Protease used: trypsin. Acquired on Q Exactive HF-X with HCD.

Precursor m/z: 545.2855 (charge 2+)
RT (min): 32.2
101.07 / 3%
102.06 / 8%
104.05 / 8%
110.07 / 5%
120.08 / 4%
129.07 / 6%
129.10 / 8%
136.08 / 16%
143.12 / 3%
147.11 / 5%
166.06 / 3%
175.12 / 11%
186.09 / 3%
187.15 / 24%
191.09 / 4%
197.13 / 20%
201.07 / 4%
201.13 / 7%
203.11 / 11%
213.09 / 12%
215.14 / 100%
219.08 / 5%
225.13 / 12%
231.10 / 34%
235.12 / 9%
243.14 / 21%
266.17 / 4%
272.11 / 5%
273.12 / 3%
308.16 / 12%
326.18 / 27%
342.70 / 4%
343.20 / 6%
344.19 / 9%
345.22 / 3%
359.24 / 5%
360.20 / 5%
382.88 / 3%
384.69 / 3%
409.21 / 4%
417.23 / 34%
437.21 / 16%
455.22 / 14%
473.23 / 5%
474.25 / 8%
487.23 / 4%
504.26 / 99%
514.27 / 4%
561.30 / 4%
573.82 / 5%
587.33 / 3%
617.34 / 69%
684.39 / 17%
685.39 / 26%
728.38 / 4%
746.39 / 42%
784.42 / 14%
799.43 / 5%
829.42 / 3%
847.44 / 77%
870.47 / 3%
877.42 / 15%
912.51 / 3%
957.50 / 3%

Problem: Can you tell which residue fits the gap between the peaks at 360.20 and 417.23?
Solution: Gap: 57.03 | Match: glycine (G) | Residue mass: 57.02

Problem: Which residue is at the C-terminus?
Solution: Arginine, written R.

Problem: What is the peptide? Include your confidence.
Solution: {"EITELSGGQR": 0.99}

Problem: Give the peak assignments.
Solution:
m/z 101.07: Q immonium
m/z 102.06: a1
m/z 175.12: y1
m/z 186.09: int GQ
m/z 201.13: int LS
m/z 203.11: int TE-CO
m/z 213.09: int TE-H2O
m/z 215.14: a2
m/z 225.13: b2-H2O
m/z 231.10: int TE
m/z 243.14: b2
m/z 326.18: b3-H2O
m/z 344.19: b3
m/z 360.20: y3
m/z 417.23: y4
m/z 455.22: b4-H2O
m/z 473.23: b4
m/z 487.23: y5-NH3
m/z 504.26: y5
m/z 617.34: y6
m/z 728.38: y7-H2O
m/z 746.39: y7
m/z 829.42: y8-H2O
m/z 847.44: y8

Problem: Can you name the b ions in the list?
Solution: b2, b3 and b4.